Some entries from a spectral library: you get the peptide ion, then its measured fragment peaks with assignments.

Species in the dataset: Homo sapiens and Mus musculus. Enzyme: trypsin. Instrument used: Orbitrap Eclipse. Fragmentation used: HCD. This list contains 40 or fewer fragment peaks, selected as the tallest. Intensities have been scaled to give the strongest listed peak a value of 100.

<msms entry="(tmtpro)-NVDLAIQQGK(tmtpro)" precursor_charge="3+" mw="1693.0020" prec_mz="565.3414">
<mzs>930.557 817.474 816.471 811.452 789.478 764.458 746.437 718.442 710.429 648.389 641.337 636.400 633.353 632.351 619.374 618.388 518.326 508.342 507.339 490.331 451.320 430.241 419.258 406.262 388.288 373.727 365.215 317.180 309.698 305.215 242.150 240.098 239.114 233.180 230.170 226.163 212.103 181.477 157.133 136.076</mzs>
<intensities>7 73 3 4 7 7 54 6 2 9 8 17 100 4 12 4 14 48 2 4 19 2 16 3 5 8 3 6 5 10 5 5 4 6 7 3 3 9 4 5</intensities>
<ann>"b6" "b5" "" "" "a5" "y4" "b4" "a4" "" "" "" "y3" "b3" "" "y3-NH3" "y3-H2O" "b2" "y2" "" "a2" "y1" "" "b1" "" "" "" "" "" "" "cleaved tag" "int(IQ)" "" "" "" "" "y1++" "" "" "" ""</ann>
</msms>
Probability correct: 99%

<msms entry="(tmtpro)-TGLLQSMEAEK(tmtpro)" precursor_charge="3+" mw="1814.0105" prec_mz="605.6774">
<mzs>998.514 904.542 895.483 886.531 817.510 780.442 762.431 689.452 661.457 651.400 633.389 580.363 576.368 575.365 562.352 548.373 504.346 463.284 461.304 451.320 443.770 418.298 406.262 388.288 345.229 311.171 305.214 242.150 233.180 230.170 219.080 216.098 207.113 198.087 191.085 181.481 181.474 143.081 136.075 120.081</mzs>
<intensities>4 10 4 19 15 12 8 54 5 23 7 23 100 5 6 24 6 23 4 44 8 4 8 20 8 4 21 6 5 9 5 4 6 10 8 4 6 6 9 15</intensities>
<ann>"y6" "b6" "" "b6-H2O" "b5" "y4" "y4-H2O" "b4" "a4" "y3" "y3-H2O" "y2" "b3" "" "y2-H2O" "a3" "" "b2" "" "y1" "" "" "b1" "" "" "" "cleaved tag" "int(LQ)" "" "" "int(SM)" "int(QS)" "" "int(QS-H2O)" "int(SM-CO)" "" "" "" "" ""</ann>
</msms>
Probability correct: 99%

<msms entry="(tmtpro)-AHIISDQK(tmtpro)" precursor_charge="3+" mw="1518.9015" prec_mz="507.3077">
<mzs>896.382 894.520 781.437 763.427 694.405 626.394 598.400 579.379 562.352 561.368 548.300 538.298 513.310 512.308 485.316 469.320 451.320 448.695 406.262 388.288 376.252 375.249 356.245 348.257 322.241 313.701 305.214 299.703 257.159 256.657 243.161 233.180 232.177 230.170 223.155 199.180 181.478 175.119 147.076 136.076</mzs>
<intensities>4 5 17 2 6 9 5 10 9 2 2 2 100 4 23 2 18 2 2 4 62 3 2 8 2 6 10 4 43 2 20 3 2 4 2 3 4 2 2 2</intensities>
<ann>"" "y5" "y4" "y4-H2O" "y3" "b3" "a3" "y2" "y2-NH3" "y2-H2O" "" "" "b2" "" "a2" "" "y1" "" "" "" "b1" "" "" "a1" "" "b3++" "cleaved tag" "" "b2++" "" "" "" "" "" "" "" "" "" "" ""</ann>
</msms>
Probability correct: 99%